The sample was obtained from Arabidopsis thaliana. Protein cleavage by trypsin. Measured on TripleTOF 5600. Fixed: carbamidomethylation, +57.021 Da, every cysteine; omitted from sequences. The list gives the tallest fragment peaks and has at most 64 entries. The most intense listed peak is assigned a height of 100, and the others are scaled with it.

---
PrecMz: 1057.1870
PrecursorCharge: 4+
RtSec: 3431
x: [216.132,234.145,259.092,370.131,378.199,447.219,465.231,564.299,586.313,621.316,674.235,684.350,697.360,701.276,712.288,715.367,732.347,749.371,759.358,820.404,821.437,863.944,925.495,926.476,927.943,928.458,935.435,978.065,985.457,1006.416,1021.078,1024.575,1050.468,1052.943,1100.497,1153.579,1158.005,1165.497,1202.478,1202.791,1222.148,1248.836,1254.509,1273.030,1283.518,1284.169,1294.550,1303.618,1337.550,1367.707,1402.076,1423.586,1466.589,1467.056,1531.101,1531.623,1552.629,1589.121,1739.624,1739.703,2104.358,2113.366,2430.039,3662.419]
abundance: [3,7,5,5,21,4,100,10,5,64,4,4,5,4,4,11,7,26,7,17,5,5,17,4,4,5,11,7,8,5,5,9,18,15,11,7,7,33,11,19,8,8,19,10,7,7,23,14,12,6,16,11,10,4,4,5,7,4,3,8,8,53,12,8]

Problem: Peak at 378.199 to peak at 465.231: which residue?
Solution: A gap of 87.032 fits serine (S), residue mass 87.032.

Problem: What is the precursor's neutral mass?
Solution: Applying (m/z − 1.00728) × 4 yields 4224.719 Da.

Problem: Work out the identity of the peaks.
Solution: 216.132 (y2-H2O), 234.145 (y2), 259.092 (int EE), 378.199 (y4), 447.219 (y5-H2O), 465.231 (y5), 564.299 (y6), 586.313 (b5), 621.316 (y7), 684.350 (b12^2+), 697.360 (b6-H2O), 712.288 (y14^2+), 715.367 (b6), 732.347 (y8-NH3), 749.371 (y8), 820.404 (y9), 925.495 (b8), 927.943 (b16^2+), 935.435 (y10), 978.065 (b25^3+), 985.457 (b17^2+), 1021.078 (b26^3+), 1024.575 (b9), 1050.468 (y11), 1052.943 (p-NH3^4+), 1100.497 (b19^2+), 1158.005 (b20^2+), 1165.497 (y12), 1202.478 (b31^3+), 1254.509 (b33^3+), 1273.030 (b22^2+), 1283.518 (b34^3+), 1294.550 (y13), 1337.550 (b23^2+), 1367.707 (b12), 1402.076 (b24^2+), 1423.586 (y14), 1466.589 (b25^2+), 1531.101 (b26^2+), 1552.629 (y15), 2113.366 (p^2+), 2430.039 (b21), 3662.419 (b32)

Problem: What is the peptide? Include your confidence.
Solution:
  KLQTDEPIVEDVKDDEDDDDDDEEEEDDDAQGVSGSSK (prob. 99%)